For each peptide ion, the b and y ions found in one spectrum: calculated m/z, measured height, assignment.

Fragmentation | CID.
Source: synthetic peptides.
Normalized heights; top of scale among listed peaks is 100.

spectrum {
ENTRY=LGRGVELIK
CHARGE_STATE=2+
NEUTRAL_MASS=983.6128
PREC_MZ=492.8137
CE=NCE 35
m/z  Height  label
147.113  10  y1
171.113  1  b2
242.156  3  b5²⁺
260.197  10  y2
306.677  1  b6²⁺
327.214  3  b3
363.219  9  b7²⁺
373.281  17  y3
384.235  1  b4
407.761  3  y7²⁺
419.761  2  b8²⁺
436.272  5  y8²⁺
483.304  15  b5
502.324  2  y4
601.392  1  y5
612.346  41  b6
658.413  5  y6
725.430  78  b7
814.515  1  y7
838.515  100  b8
871.536  1  y8
}

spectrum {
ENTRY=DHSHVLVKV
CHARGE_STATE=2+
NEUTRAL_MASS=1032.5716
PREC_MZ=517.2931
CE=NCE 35
m/z  Height  label
239.096  1  b4²⁺
246.181  37  y2
253.093  31  b2
340.125  5  b3
345.172  14  b6²⁺
345.250  14  y3
391.250  3  y7²⁺
394.706  20  b7²⁺
458.334  93  y4
458.754  93  b8²⁺
459.780  100  y8²⁺
477.184  14  b4
557.402  5  y5
576.253  14  b5
689.337  29  b6
694.461  16  y6
781.493  34  y7
788.405  97  b7
916.500  4  b8
918.552  1  y8
}

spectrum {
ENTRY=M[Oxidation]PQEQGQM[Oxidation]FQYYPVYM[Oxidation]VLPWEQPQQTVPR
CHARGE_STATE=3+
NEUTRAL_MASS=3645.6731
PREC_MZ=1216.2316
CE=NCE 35
m/z  Height  label
371.240  1  y3
413.233  1  y7²⁺
472.288  3  y4
477.262  1  y8²⁺
502.197  1  b4
600.346  2  y5
630.255  1  b5
683.349  32  y11²⁺
687.277  1  b6
728.405  1  y6
739.891  11  y12²⁺
789.425  1  y13²⁺
815.335  1  b7
825.458  36  y7
862.943  1  y14²⁺
944.475  8  y15²⁺
953.516  16  y8
962.371  6  b8
1042.535  34  y17²⁺
1082.559  11  y9
1109.439  8  b9
1124.067  19  y18²⁺
1205.599  1  y19²⁺
1237.498  6  b10
1268.638  3  y10
1269.628  2  y20²⁺
1343.162  2  y21²⁺
1365.691  100  y11
1400.561  22  b11
1416.680  3  y22²⁺
1478.775  14  y12
1480.709  2  y23²⁺
1509.220  2  y24²⁺
1563.624  55  b12
1573.249  1  y25²⁺
1577.844  3  y13
1660.677  1  b13
1701.800  1  y27²⁺
1724.879  2  y14
1750.326  1  y28²⁺
1759.745  13  b14
1887.942  1  y15
1922.809  5  b15
1987.011  1  y16
}